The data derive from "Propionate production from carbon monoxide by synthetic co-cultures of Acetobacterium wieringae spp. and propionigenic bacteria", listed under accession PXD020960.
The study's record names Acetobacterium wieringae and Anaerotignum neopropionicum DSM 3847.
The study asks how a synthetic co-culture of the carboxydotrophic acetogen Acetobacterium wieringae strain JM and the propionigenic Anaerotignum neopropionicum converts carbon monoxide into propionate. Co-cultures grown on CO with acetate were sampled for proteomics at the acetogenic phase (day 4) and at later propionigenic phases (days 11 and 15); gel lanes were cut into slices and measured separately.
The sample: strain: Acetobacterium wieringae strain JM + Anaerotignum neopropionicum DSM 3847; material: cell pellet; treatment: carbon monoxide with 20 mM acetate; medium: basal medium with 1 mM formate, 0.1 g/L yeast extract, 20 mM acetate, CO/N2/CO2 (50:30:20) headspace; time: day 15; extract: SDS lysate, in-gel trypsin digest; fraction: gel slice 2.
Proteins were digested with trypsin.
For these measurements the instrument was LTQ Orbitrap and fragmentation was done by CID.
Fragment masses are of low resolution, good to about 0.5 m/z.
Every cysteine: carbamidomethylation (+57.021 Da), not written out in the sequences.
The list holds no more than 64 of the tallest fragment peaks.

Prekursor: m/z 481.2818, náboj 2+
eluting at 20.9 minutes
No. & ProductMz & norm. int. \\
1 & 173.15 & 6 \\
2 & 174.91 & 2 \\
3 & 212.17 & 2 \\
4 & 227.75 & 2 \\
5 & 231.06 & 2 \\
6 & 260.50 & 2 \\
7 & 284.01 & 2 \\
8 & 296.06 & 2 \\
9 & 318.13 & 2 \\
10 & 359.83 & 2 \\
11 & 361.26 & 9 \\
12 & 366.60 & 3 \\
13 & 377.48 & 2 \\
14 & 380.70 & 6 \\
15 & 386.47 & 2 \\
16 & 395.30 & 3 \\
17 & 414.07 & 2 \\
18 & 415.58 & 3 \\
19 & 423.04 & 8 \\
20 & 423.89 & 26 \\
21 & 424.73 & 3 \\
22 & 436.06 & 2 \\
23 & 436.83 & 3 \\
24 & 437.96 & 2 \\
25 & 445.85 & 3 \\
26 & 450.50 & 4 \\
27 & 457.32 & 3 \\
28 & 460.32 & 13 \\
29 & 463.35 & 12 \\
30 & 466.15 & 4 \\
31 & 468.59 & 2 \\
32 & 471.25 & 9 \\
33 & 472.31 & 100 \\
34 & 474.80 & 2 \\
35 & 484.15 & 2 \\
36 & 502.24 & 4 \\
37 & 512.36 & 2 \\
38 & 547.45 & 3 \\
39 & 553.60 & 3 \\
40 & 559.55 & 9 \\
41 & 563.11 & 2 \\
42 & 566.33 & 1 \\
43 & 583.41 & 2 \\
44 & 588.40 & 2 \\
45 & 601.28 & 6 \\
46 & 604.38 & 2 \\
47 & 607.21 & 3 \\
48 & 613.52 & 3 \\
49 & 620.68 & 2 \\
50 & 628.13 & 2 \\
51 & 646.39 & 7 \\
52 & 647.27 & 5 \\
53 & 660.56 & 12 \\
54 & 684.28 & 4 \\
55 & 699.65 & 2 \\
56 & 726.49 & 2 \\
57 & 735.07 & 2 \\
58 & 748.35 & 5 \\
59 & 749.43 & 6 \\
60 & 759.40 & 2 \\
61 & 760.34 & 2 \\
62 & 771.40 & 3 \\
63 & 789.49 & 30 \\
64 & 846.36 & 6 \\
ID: ATETVVTLK [almost certain, 99%]
Chemical formula: C42H76N10O15 | Precursor mass error: -0.1 ppm | Protein match: Clostridial hydrophobic W (FXB42_07820, A0A5D0WNU2) | Residues the ladder does not order: T7-K9
Interpreted peaks: 173.15 [b2]; 361.26 [y3]; 395.30 [y7++]; 445.85 [y8++]; 460.32 [y4]; 472.31 [parent-H2O++]; 502.24 [b5]; 559.55 [y5]; 583.41 [b6-H2O]; 601.28 [b6]; 660.56 [y6]; 684.28 [b7-H2O]; 771.40 [y7-H2O]; 789.49 [y7]